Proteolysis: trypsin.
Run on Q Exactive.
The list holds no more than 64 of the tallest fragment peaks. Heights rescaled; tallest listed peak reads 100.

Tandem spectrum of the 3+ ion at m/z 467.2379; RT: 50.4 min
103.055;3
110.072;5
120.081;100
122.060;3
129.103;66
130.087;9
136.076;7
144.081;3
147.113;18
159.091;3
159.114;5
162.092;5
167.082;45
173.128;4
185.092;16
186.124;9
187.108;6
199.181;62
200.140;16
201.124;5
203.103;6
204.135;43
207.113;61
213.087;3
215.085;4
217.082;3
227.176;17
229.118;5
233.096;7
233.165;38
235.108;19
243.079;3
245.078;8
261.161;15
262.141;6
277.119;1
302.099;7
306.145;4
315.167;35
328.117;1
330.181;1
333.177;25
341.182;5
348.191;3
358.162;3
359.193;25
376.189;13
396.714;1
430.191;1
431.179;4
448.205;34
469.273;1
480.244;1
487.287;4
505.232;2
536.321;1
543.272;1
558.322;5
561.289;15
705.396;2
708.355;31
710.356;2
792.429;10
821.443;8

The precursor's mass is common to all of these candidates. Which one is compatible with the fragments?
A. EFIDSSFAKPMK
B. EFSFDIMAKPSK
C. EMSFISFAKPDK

C, that is, EMSFISFAKPDK. The number of matched b and y ions is 3 for A, 2 for B and 8 for C.

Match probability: 0.99
Peak assignments:
* 120.081 = imm(F)
* 129.103 = y1-H2O
* 130.087 = y1-NH3
* 147.113 = y1
* 233.096 = a2
* 243.079 = b2-H2O
* 262.141 = y2
* 306.145 = internal SFA
* 330.181 = internal SFI-H2O
* 341.182 = y3-H2O
* 348.191 = internal SFI
* 359.193 = y3
* 396.714 = y7^2+
* 469.273 = y4-H2O
* 487.287 = y4
* 558.322 = y5
* 705.396 = y6
* 792.429 = y7
Another precursor seems to contribute: ILFIDEGK (2+, m/z 467.77): y2 204.135, b2 227.176, y3 333.177, y4 448.205, y5 561.289, y6 708.355, y7 821.443